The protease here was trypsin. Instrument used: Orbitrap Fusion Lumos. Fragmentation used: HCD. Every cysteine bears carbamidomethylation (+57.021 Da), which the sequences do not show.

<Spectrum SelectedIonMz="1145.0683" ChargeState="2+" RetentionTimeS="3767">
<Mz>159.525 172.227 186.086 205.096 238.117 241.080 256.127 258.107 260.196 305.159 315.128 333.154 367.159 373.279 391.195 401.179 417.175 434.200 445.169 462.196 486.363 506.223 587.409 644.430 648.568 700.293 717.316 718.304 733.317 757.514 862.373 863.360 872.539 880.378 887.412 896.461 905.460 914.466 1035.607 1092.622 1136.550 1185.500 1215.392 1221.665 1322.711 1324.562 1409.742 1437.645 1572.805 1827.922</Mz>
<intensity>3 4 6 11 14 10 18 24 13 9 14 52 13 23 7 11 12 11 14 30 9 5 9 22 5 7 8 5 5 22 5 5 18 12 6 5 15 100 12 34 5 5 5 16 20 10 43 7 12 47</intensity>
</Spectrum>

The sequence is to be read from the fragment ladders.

The precursor ion (m/z 1145.0683, charge 2+) has a neutral mass of 2288.122 Da.

The y ladder begins at 19.018 (water plus a proton) and is read from the C-terminus:
y2 260.196: +241.178 = maybe K + L/I; order not shown
y3 373.279: +113.083 = L/I
y4 486.363: +113.084 = L/I
y5 587.409: +101.046 = T
y6 644.430: +57.021 = G
y7 757.514: +113.084 = L/I
y8 872.539: +115.025 = D
y9 1035.607: +163.068 = Y
y10 1092.622: +57.015 = G
y11 1221.665: +129.043 = E
y12 1322.711: +101.046 = T
y13 1409.742: +87.031 = S
y14 1572.805: +163.063 = Y
y ion 1827.922: +255.117 = a gap, not read here
Step from the last y ion to MH+: 461.21 = a gap, not read here

b series, read from the N-terminus, starting from a proton (1.007):
b2 205.096: +204.089 = maybe F + G; order not shown
b3 333.154: +128.058 = Q
b4 462.196: +129.042 = E
b ion 717.316: +255.120 = a gap, not read here
b ion 880.378: +163.062 = Y

What the steps support is <204.089>QE<255.120>YSTEGYDLGTLL<241.178>; they leave the rest open. Read L as L or I.

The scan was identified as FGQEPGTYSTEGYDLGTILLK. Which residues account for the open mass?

The gap of 204.089 is FG, calculated 204.090.
The gap of 255.120 is PGT, calculated 255.122.
The gap of 241.178 is LK, calculated 241.179.
The peptide's calculated mass is 2288.121 Da.

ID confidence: near certain
Identified fragments:
- y17^2, 914.466
- b3, 333.154
- y17, 1827.922
- y13, 1409.742
- y10, 1092.622
- b4, 462.196
- int QE, 258.107
- y3, 373.279
- y7, 757.514
- y6, 644.430
- y12, 1322.711
- int PGT, 256.127
- y8, 872.539
- y11, 1221.665
- y17-H2O^2, 905.460
- int GQE, 315.128
- b4-NH3, 445.169
- int PGT-H2O, 238.117
- y2, 260.196
- y14, 1572.805
- b8, 880.378
- y9, 1035.607
- a4, 434.200
- b2, 205.096
- y4, 486.363
- y5, 587.409
- a3, 305.159
- b7, 717.316
- b7-NH3, 700.293
- int GQ, 186.086
- b8-NH3, 863.360
- precursor-NH3^2, 1136.550
- b8-H2O, 862.373
- int PGTYS, 506.223